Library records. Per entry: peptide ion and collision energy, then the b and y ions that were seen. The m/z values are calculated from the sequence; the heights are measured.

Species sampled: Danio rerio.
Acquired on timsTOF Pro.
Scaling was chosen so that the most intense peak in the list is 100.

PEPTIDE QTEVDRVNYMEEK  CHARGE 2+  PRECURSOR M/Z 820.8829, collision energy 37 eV
276.1554 64 y2
359.1561 22 b3
405.1980 100 y3
458.2245 69 b4
536.2385 52 y4
573.2515 58 b5
699.3018 39 y5
729.3526 53 b6
813.3447 58 y6
828.4210 49 b7
942.4639 44 b8
1068.5143 26 y8
1105.5272 11 b9
1183.5413 13 y9
1365.6104 11 b11

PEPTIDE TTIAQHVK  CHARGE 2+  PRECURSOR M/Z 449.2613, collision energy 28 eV
383.2401 49 y3
387.2238 83 b4
511.2987 30 y4
582.3358 100 y5
652.3413 12 b6
695.4199 45 y6

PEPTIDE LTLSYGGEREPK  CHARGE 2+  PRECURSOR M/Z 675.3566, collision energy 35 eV
215.1390 85 b2
244.1656 86 y2
328.2231 74 b3
415.2551 42 b4
529.3093 100 y4
635.3399 70 b6
658.3519 65 y5
692.3614 94 b7
715.3734 15 y6
772.3948 59 y7
821.4040 67 b8
935.4581 30 y8
977.5051 14 b9
1022.4902 14 y9
1106.5476 14 b10
1135.5742 14 y10

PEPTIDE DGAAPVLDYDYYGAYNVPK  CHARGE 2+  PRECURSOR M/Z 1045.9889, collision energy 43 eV
244.0928 89 b3
244.1656 75 y2
315.1299 100 b4
343.2340 48 y3
412.1827 55 b5
457.2769 69 y4
511.2511 74 b6
620.3402 79 y5
624.3351 35 b7
691.3774 18 y6
739.3621 31 b8
748.3988 65 y7
902.4254 40 b9
911.4622 15 y8
1017.4524 29 b10
1074.5255 30 y9
1189.5524 11 y10
1352.6157 12 y11
1467.6427 24 y12
1634.7009 30 b15